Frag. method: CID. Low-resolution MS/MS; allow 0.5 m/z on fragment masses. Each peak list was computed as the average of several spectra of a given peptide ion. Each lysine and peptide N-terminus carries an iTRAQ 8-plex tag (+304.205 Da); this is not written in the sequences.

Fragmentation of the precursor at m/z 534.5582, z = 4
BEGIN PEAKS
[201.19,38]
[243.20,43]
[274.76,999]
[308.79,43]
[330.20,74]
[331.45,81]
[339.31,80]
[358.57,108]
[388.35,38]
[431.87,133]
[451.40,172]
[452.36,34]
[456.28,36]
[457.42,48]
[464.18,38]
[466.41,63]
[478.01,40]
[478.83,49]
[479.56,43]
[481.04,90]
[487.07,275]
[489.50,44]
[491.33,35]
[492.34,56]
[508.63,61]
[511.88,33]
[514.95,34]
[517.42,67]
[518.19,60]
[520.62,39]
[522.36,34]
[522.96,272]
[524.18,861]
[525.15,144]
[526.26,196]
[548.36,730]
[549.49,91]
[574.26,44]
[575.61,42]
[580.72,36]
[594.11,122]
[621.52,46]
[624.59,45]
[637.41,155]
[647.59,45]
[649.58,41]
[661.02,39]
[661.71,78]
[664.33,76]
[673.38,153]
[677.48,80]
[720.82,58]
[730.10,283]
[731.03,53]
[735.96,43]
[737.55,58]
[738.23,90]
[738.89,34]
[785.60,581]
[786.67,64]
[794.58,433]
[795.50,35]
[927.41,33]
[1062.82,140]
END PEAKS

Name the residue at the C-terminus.
Residue: lysine (K).

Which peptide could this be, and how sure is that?
GWLNSSLPWIEPK
Certainty: high

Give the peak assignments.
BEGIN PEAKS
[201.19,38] unknown
[243.20,43] unknown
[274.76,999] y2^2 or b2^2
[308.79,43] unknown
[330.20,74] unknown
[331.45,81] b3^2
[339.31,80] y3^2
[358.57,108] unknown
[388.35,38] unknown
[431.87,133] b5^2
[451.40,172] y1
[452.36,34] y1+i
[456.28,36] unknown
[457.42,48] unknown
[464.18,38] unknown
[466.41,63] unknown
[478.01,40] unknown
[478.83,49] unknown
[479.56,43] unknown
[481.04,90] unknown
[487.07,275] unknown
[489.50,44] unknown
[491.33,35] unknown
[492.34,56] unknown
[508.63,61] unknown
[511.88,33] unknown
[514.95,34] unknown
[517.42,67] unknown
[518.19,60] unknown
[520.62,39] unknown
[522.36,34] unknown
[522.96,272] b7-18^2
[524.18,861] unknown
[525.15,144] unknown
[526.26,196] unknown
[548.36,730] b2 or y2
[549.49,91] unknown
[574.26,44] unknown
[575.61,42] unknown
[580.72,36] unknown
[594.11,122] y7^2
[621.52,46] unknown
[624.59,45] unknown
[637.41,155] y8^2
[647.59,45] unknown
[649.58,41] unknown
[661.02,39] unknown
[661.71,78] unknown
[664.33,76] unknown
[673.38,153] b9^2
[677.48,80] y3
[720.82,58] unknown
[730.10,283] b10^2
[731.03,53] unknown
[735.96,43] unknown
[737.55,58] unknown
[738.23,90] y10^2
[738.89,34] unknown
[785.60,581] b11-18^2 or y11-18^2
[786.67,64] unknown
[794.58,433] y11^2 or b11^2
[795.50,35] unknown
[927.41,33] unknown
[1062.82,140] unknown
END PEAKS

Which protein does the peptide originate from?
Rhodanese-like domain-containing protein 4, chloroplastic (STR4, Q9M158), residues 240 to 252.

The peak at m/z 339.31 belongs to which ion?
The peak at m/z 339.31 comes from y3^2, that is, the last 3 residues (EPK), charge 2+.

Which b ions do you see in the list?
b3, b5, b9 and b10.

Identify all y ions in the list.
y1, y3, y7, y8 and y10.